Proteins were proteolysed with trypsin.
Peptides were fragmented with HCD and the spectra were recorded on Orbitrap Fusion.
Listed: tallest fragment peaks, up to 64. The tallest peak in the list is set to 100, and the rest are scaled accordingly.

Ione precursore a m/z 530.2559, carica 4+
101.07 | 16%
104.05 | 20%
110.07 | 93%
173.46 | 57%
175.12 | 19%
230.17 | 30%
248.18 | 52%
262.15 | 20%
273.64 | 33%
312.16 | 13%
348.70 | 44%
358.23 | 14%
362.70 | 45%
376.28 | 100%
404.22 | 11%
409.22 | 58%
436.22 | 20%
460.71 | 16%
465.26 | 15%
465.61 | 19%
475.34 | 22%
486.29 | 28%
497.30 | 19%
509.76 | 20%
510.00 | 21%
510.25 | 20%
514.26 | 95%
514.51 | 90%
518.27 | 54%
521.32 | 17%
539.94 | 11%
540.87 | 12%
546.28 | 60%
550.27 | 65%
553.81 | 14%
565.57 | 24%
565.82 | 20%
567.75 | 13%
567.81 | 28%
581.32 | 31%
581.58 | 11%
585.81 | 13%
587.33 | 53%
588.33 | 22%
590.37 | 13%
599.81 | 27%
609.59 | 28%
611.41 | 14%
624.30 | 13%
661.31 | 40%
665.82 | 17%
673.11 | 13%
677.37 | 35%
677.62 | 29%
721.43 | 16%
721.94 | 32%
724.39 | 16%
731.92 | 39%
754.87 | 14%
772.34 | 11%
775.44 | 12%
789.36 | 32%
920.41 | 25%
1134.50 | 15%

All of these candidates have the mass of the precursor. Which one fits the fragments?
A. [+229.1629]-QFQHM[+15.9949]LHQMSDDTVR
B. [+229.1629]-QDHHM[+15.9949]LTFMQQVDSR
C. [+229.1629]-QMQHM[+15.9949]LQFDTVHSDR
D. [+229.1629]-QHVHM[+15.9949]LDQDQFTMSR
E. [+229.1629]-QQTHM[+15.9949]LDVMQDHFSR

[+229.1629]-QQTHM[+15.9949]LDVMQDHFSR, labeled E. The b and y ion matches total 2 for A, 3 for B, 2 for C, 3 for D and 20 for E.

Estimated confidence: 0.99
Identified fragments:
175.12  y1
262.15  y2
409.22  y3
546.28  y4
273.64  y4^2+
661.31  y5
789.36  y6
920.41  y7
460.71  y7^2+
1134.50  y9
567.75  y9^2+
624.30  y10^2+
358.23  b1
486.29  b2
587.33  b3
724.39  b4
362.70  b4^2+
436.22  b5^2+
550.27  b7^2+
599.81  b8^2+
772.34  y6-NH3
514.26  p-CH4SO^4+
101.07  immonium Q
104.05  immonium M
110.07  immonium H
230.17  whole tag
514.51  p-CH4SO^4+ isotope